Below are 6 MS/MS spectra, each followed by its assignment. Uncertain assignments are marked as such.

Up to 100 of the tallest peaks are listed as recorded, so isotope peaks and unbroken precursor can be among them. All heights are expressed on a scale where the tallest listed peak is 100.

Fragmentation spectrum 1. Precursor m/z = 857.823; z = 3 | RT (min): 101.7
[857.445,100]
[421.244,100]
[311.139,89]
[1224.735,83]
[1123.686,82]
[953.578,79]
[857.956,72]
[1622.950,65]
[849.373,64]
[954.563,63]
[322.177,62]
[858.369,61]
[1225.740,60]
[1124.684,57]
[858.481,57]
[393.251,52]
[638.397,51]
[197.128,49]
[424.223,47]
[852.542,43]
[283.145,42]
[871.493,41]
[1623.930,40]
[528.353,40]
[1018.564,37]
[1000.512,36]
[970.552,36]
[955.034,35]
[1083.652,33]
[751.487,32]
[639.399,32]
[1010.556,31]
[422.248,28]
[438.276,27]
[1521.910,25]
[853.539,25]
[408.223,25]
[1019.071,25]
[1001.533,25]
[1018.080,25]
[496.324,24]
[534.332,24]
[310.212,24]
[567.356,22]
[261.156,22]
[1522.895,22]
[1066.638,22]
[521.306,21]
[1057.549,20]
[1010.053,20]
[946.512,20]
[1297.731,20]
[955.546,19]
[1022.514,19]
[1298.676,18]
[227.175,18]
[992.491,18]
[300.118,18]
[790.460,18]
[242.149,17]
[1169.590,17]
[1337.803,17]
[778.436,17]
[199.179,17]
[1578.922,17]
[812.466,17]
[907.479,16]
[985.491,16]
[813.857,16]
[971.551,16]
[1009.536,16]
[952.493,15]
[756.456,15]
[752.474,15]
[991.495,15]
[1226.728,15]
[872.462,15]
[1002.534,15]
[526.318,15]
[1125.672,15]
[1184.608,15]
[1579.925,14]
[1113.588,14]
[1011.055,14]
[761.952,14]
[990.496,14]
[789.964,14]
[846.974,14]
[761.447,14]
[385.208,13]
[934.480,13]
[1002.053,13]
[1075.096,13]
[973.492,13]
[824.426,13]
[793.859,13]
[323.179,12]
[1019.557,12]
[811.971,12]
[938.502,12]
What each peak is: {"528.353": "y4", "756.456": "y6", "871.493": "y7", "970.552": "y8", "1083.652": "y9", "1622.950": "y14", "811.971": "y14²⁺", "1018.080": "y18²⁺", "311.139": "b2", "424.223": "b3", "283.145": "a2", "812.466": "y14²⁺+i", "971.551": "y8+i"}
Putative peptide: YFILPDSLPLDTLLVDVEPK[Carbamidomethyl]VK
Match confidence: 35%
Not ruled out: -

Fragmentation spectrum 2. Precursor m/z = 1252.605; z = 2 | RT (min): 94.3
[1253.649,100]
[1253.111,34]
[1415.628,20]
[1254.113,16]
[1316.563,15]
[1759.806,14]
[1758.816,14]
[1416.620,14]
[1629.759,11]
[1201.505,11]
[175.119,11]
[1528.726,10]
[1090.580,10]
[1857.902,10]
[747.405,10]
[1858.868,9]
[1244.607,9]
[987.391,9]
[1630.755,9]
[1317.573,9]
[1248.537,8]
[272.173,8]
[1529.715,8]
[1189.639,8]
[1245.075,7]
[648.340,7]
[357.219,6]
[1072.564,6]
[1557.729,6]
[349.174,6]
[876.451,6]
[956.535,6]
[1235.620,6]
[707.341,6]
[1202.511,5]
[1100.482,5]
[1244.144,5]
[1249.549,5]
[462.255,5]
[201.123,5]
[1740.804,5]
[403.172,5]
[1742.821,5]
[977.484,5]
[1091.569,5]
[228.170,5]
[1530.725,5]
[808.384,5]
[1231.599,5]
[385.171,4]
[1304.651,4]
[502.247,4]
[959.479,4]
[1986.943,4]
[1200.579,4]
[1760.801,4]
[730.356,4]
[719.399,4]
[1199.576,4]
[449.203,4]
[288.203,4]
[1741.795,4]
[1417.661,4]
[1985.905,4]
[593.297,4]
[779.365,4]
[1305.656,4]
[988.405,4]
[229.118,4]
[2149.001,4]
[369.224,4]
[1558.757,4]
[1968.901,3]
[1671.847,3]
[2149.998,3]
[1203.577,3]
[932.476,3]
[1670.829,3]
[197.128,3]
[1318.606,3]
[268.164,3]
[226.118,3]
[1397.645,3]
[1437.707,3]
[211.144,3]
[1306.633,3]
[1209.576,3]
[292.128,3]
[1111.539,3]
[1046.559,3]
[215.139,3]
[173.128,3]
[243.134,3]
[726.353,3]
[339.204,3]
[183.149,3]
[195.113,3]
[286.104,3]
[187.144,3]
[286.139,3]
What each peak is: {"349.174": "y3", "462.255": "y4", "228.170": "b2", "357.219": "b3", "648.340": "b5", "747.405": "b6", "876.451": "b7", "977.484": "b8", "1090.580": "b9", "1189.639": "b10", "1304.651": "b11", "211.144": "b2-NH3", "339.204": "b3-H2O", "959.479": "b8-H2O", "1072.564": "b9-H2O", "1305.656": "b11+i"}
Putative peptide: VKEYQVETIVDTLC[Carbamidomethyl]TN[Deamidated]M[Oxidation]LSDK via the M+1 peak
Match confidence: 65%
Not ruled out: VKEYQVETIVDTLC[Carbamidomethyl]TNM[Oxidation]LSDK via the M+2 peak [25%]

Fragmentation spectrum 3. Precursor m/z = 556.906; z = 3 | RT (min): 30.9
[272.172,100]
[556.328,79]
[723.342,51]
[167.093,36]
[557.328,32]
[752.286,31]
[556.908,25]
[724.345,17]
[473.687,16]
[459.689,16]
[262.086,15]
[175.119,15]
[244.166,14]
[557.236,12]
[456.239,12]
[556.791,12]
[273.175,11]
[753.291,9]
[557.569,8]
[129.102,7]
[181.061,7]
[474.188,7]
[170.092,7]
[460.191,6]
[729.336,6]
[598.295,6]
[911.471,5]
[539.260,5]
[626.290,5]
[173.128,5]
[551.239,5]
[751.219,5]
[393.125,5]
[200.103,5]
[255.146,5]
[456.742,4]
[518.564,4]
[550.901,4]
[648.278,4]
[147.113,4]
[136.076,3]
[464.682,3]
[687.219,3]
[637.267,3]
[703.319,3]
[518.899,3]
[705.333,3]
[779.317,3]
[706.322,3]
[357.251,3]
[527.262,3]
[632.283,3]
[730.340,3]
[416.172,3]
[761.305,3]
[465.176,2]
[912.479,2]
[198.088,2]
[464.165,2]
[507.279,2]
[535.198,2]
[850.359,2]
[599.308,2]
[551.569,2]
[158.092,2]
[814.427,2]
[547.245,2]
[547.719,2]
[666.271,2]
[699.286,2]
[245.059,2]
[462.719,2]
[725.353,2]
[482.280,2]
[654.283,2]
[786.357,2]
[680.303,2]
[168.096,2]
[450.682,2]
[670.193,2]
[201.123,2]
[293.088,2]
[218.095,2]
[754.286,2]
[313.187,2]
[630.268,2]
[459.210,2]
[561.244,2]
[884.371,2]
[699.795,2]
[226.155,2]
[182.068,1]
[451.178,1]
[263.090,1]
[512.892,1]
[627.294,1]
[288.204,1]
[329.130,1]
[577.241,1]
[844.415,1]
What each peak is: {"175.119": "y1", "539.260": "y5", "626.290": "y6", "723.342": "y7", "459.210": "y8²⁺", "699.286": "y12²⁺", "518.564": "y13³⁺", "637.267": "b5", "752.286": "b6", "473.687": "b7²⁺", "666.271": "b12²⁺", "158.092": "y1-NH3", "705.333": "y7-H2O", "706.322": "y7-NH3", "464.682": "b7-H2O²⁺", "465.176": "b7-NH3²⁺", "550.901": "precursor-H2O³⁺", "556.908": "precursor³⁺", "136.076": "immonium Y", "474.188": "b7²⁺+i", "518.899": "y13³⁺+i", "551.239": "precursor-H2O³⁺+i", "551.569": "precursor-H2O³⁺+2i", "627.294": "y6+i", "724.345": "y7+i", "725.353": "y7+2i", "753.291": "b6+i"}
Putative peptide: DRDYSDH[Carbamidomethyl]PSGGSYR
Match confidence: 90%
Not ruled out: -
Intensity explained: 30%

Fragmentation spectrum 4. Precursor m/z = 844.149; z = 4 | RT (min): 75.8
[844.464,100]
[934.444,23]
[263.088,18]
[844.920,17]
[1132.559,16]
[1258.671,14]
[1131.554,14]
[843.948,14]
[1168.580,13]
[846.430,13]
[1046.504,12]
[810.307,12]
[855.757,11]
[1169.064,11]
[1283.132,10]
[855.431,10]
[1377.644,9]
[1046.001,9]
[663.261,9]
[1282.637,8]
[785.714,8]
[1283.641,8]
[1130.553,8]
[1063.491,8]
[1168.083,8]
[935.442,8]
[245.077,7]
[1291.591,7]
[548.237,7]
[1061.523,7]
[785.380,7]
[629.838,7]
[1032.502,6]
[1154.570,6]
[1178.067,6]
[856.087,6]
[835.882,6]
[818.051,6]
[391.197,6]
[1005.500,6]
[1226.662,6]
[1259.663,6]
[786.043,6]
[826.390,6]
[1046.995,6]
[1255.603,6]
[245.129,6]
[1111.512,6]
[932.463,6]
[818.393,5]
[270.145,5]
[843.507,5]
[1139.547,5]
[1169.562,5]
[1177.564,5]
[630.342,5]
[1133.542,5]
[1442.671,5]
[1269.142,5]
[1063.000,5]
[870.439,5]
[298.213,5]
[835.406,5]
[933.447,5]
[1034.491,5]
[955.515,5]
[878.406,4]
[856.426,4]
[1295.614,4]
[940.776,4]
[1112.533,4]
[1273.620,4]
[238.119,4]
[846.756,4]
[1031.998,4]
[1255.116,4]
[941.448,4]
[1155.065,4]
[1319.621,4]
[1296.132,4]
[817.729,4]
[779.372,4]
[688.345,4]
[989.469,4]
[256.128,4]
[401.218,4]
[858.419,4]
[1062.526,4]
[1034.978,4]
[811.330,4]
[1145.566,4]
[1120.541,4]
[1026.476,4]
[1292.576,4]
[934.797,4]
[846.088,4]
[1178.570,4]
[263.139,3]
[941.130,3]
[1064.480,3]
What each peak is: {"263.088": "y2", "810.307": "y7", "1120.541": "b19²⁺", "1177.564": "b20²⁺", "785.380": "b20³⁺", "817.729": "b21³⁺", "1282.637": "b22²⁺", "855.431": "b22³⁺", "245.077": "y2-H2O", "1169.064": "b20-NH3²⁺", "1273.620": "b22-H2O²⁺", "238.119": "int PTG-H2O", "256.128": "int PTG", "548.237": "int PTGYE", "663.261": "int PTGYED", "785.714": "b20³⁺+i", "786.043": "b20³⁺+2i", "1169.562": "b20-NH3²⁺+i", "1178.067": "b20²⁺+i", "1178.570": "b20²⁺+2i", "1283.132": "b22²⁺+i", "1283.641": "b22²⁺+2i"}
Putative peptide: TKPFPWGDGNHTLFHNPH[Carbamidomethyl]VNPLPTGYEDE
Match confidence: 15%
Not ruled out: TKPFPWGDGNH[Carbamidomethyl]TLFHNPHVNPLPTGYEDE [10%]; TKPFPWGDGNHTLFH[Carbamidomethyl]NPHVNPLPTGYEDE [5%]

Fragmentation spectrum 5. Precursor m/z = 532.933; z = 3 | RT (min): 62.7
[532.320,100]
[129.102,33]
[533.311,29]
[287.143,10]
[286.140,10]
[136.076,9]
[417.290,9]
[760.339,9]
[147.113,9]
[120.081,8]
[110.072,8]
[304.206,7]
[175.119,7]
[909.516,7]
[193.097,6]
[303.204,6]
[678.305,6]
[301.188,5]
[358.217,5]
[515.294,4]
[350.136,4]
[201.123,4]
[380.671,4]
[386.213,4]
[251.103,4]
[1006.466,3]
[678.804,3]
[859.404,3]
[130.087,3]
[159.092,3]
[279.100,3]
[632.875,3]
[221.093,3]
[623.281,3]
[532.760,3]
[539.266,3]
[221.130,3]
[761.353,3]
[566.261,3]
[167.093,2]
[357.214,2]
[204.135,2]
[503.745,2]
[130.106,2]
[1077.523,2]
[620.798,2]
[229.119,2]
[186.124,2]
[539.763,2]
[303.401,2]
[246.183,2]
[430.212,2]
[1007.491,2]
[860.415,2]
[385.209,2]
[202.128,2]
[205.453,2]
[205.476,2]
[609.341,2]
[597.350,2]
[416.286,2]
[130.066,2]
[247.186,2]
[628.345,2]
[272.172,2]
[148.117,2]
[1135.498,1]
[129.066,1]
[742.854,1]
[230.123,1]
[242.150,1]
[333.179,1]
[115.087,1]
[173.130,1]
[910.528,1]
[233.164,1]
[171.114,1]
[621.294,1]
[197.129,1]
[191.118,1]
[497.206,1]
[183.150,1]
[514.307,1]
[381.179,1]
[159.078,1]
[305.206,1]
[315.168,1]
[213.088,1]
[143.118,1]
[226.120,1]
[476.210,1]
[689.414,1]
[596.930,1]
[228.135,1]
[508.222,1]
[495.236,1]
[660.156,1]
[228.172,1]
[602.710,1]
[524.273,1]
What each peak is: {"175.119": "y1", "476.210": "y3", "623.281": "y4", "760.339": "y5", "380.671": "y5²⁺", "859.404": "y6", "430.212": "y6²⁺", "1006.466": "y7", "503.745": "y7²⁺", "1077.523": "y8", "539.266": "y8²⁺", "620.798": "y9²⁺", "678.305": "y10²⁺", "357.214": "b3", "495.236": "y7-NH3²⁺", "350.136": "int DYA", "497.206": "int DYAF", "110.072": "immonium H", "120.081": "immonium F", "136.076": "immonium Y", "539.763": "y8²⁺+i", "621.294": "y9²⁺+i", "678.804": "y10²⁺+i", "860.415": "y6+i"}
Putative peptide: LKDYAFVHFE[Carbamidomethyl]DR
Match confidence: 75%
Not ruled out: LKDYAFVH[Carbamidomethyl]FEDR [15%]

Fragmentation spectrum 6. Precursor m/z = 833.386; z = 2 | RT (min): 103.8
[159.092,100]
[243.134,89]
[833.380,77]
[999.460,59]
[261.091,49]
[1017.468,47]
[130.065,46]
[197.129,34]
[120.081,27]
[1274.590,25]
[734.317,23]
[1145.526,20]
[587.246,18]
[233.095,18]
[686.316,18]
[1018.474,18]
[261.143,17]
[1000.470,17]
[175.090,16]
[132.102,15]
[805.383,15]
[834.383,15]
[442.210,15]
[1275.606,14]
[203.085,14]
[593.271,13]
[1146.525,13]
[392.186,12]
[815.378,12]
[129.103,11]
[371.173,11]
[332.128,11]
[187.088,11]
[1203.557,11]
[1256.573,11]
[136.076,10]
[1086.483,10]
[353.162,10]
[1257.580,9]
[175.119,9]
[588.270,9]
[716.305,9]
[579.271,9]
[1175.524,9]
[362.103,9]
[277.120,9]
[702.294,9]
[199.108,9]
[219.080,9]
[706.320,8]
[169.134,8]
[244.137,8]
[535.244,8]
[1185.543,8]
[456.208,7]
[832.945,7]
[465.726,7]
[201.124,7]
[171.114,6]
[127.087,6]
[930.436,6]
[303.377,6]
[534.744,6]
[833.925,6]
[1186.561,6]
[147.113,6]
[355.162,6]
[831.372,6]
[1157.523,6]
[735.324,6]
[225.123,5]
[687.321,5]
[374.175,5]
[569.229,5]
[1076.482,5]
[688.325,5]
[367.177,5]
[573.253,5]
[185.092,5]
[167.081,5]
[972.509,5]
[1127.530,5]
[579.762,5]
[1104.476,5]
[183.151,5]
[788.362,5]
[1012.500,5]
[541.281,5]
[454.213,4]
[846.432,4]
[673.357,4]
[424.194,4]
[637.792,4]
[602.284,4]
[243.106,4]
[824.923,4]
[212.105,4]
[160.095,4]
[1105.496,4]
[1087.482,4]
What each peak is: {"132.102": "y1", "261.143": "y2", "392.186": "y3", "197.129": "b2", "686.316": "b6", "930.436": "b8", "1017.468": "b9", "1203.557": "b10", "1274.590": "b11", "243.134": "y2-H2O", "374.175": "y3-H2O", "815.378": "b7-H2O", "999.460": "b9-H2O", "1185.543": "b10-H2O", "1256.573": "b11-H2O", "169.134": "a2", "167.081": "int PS-H2O", "171.114": "int PT-CO", "175.090": "int AM-CO", "185.092": "int PS", "199.108": "int PT", "203.085": "int AM", "233.095": "int ME-CO", "261.091": "int ME", "332.128": "int AME", "353.162": "int PSW-H2O", "371.173": "int PSW", "442.210": "int PSWA", "573.253": "int PSWAM", "587.246": "int PTWSD", "702.294": "int PSWAME", "734.317": "int PTWSDF", "120.081": "immonium F", "159.092": "immonium W", "160.095": "immonium W+i", "244.137": "y2-H2O+i", "687.321": "b6+i", "735.324": "int PTWSDF+i", "1000.470": "b9-H2O+i", "1018.474": "b9+i", "1257.580": "b11-H2O+i"}
Putative peptide: VPTWSDFPSWAMEL
Match confidence: 98%
Not ruled out: -
Intensity explained: 60%

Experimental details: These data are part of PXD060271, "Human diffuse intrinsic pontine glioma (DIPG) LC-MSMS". Taxonomy: Homo sapiens. Whole cell lysates pulled down with anti-Flag affinity gel; eluates run on SDS-PAGE, Coomassie-stained, all bands excised and in-gel digested; LC-MS/MS on Q Exactive HF; proteins searched against human UniProt at 1% FDR. Experimental condition: material: cells; extract: anti-Flag immunoprecipitation. Digest: trypsin. Peptides were fragmented with HCD and the spectra were recorded on Q Exactive HF.